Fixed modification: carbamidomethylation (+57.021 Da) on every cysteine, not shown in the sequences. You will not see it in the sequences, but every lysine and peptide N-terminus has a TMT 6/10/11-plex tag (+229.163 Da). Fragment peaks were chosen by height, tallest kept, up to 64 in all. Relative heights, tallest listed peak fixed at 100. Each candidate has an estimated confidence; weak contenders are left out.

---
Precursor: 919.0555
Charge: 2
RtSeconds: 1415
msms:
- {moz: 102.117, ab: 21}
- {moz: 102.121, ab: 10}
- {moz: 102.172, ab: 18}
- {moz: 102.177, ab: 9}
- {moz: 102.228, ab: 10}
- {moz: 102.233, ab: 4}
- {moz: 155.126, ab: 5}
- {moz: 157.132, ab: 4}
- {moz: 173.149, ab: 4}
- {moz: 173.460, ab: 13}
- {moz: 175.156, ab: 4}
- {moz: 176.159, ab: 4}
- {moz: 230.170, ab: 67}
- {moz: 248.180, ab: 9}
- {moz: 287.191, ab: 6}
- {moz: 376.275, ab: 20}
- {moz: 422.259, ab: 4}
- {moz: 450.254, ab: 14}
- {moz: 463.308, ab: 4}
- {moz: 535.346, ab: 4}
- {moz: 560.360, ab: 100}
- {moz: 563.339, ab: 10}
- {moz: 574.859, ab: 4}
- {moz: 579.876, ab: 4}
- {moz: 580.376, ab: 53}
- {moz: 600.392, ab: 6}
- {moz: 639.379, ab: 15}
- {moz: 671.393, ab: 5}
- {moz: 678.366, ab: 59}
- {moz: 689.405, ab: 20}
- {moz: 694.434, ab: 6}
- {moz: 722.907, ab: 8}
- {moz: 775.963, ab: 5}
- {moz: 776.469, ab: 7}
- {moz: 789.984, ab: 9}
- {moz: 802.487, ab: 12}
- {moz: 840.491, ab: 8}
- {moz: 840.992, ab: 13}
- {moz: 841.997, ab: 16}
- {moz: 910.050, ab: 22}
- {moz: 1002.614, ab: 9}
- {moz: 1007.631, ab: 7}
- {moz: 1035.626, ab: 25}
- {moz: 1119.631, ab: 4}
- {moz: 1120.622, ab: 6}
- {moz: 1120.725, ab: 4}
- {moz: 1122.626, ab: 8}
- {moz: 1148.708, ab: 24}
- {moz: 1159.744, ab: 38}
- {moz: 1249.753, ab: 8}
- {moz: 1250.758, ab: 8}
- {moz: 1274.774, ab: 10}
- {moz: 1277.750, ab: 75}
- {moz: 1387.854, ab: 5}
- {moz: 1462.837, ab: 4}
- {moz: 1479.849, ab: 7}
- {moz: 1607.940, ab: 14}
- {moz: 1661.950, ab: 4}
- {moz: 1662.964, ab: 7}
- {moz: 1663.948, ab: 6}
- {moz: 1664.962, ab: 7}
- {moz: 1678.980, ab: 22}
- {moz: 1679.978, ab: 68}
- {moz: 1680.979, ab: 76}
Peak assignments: whole tag 230.17, b1 287.19, y1 376.28, a2 422.26, b2 450.25, y2 463.31, a3 535.35, y3 560.36, b3 563.34, b6²⁺ 574.86, y6²⁺ 580.38, int(KLE) 600.39, b7²⁺ 639.38, y4-H2O 671.39, b4 678.37, y4 689.41, y8²⁺ 694.43, b9-NH3²⁺ 722.91, y9²⁺ 775.96, y9²⁺ iso1 776.47, y5 802.49, parent-H2O²⁺ 910.05, a5 1007.63, b5 1035.63, b6 1148.71, y6 1159.74, a7 1249.75, a7 iso1 1250.76, y7 1274.77, b7 1277.75, y8 1387.85
Proposed peptide: GYLDKLEPSK
Posterior probability: 99%
PTMs: only the fixed ones
Molecular formula: C76[13C]12H144N15[15N]3O23
Intensity explained: 61%
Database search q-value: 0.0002
Source protein: ATP synthase F(1) complex subunit alpha, mitochondrial (ATP5F1A, P25705)
Position in protein: 494-503
Measured neutral mass: 1836.096 Da
Order taken from the database: none

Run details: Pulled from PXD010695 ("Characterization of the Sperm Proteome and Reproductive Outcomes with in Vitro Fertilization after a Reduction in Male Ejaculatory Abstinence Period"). The analysed material came from Homo sapiens. Recorded for this sample: material: sperm from semen; clinical group: normal. Enzyme: trypsin. Measured on Orbitrap Fusion (HCD).